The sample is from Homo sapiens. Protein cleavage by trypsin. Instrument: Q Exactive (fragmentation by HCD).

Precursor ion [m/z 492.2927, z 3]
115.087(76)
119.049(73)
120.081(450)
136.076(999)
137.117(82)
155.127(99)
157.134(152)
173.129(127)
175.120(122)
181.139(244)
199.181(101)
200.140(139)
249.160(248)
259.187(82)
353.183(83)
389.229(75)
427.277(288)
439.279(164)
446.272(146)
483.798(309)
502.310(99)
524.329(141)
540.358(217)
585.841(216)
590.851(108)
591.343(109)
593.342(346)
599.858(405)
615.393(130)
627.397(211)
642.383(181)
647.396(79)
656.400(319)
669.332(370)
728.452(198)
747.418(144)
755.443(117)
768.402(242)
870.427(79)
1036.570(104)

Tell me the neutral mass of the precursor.
(m/z − 1.00728) × 3 = 1473.856 Da.

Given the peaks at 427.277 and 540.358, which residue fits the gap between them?
They sit 113.081 apart, and that matches leucine or isoleucine (L/I) (residue mass 113.084).

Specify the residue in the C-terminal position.
It is arginine (R).

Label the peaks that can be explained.
181.139: y1 +R(+6)
427.277: y3 +FV
540.358: y4 +L
627.397: y5 +S
728.452: y6 +T
1036.570: y9 +PPN
599.858: y10^2 +R(+6)
656.400: y11^2 +L
439.279: b3 +YLR(+6)
747.418: b6 +PPN
590.851: y10-18^2
591.343: y10-17^2
647.396: y11-18^2
249.160: a2
120.081: F immonium
136.076: Y immonium

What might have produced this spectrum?
1. YLR(+6)PPNTSLFVR(+6): 0.99

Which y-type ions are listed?
y1, y3, y4, y5, y6, y9, y10 and y11.

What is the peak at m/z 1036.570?
m/z 1036.570 represents y9, namely the last 9 residues (PPNTSLFVR), charge 1+.

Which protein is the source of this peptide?
Serine/arginine-rich splicing factor 10 (SRSF10, O75494), residues 4 to 15.